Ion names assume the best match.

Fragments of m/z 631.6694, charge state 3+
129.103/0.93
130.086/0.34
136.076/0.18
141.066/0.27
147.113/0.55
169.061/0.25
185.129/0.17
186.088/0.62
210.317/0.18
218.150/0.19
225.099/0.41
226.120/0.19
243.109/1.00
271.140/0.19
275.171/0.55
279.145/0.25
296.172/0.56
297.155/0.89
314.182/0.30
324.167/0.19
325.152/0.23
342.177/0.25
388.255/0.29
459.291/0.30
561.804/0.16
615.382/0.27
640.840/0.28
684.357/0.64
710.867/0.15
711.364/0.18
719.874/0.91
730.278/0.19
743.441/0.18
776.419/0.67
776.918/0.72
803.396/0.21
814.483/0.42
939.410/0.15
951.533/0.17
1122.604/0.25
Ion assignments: y1 +K (147.11), y2 +A (218.15), y3 +G (275.17), y4 +L (388.26), y5 +A (459.29), y7 +GV (615.38), y8 +Q (743.44), y9 +A (814.48), y10 +H (951.53), y12 +GN (1122.60), y12^2+ (561.80), y14^2+ +SA (640.84), y15^2+ +S (684.36), y16^2+ +A (719.87), y17^2+ +I (776.42), b2 +AN (186.09), b3 +G (243.11), b4 +V (342.18), y1-H2O (129.10), y1-NH3 (130.09), y16-H2O^2+ (710.87), y16-NH3^2+ (711.36), b2-NH3 (169.06), b3-H2O (225.10), b4-H2O (324.17), b4-NH3 (325.15), a4 (314.18), internal IA (185.13), internal NGV (271.14), y17^2+ 13C (776.92)
Potential peptides:
1) ANGVIASSAGNHAQGVALGAK - very strong, 99%
Modified residues: none; Formula: C79H133N27O27; Calculated monoisotopic mass: 1891.9864 Da; Error: -0.0 ppm; Explained intensity: 79%; Bonds covered: 16 of 20; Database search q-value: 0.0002; Source protein: L-threonine dehydratase catabolic TdcB (tdcB, Q182J9); Position in protein: 70-90; Organism: Clostridioides difficile; Neutral mass: 1891.986 Da; Residues whose order the peaks leave open: A1-N2, S8-A9, G10-N11, G15-V16

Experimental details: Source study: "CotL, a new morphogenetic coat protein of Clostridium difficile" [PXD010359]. Sample organism: Clostridioides difficile 630. The sample: strain: 630; material: spores; extract: total spore proteins, urea 8 M. The protease used was trypsin. Setup: Q Exactive HF, HCD.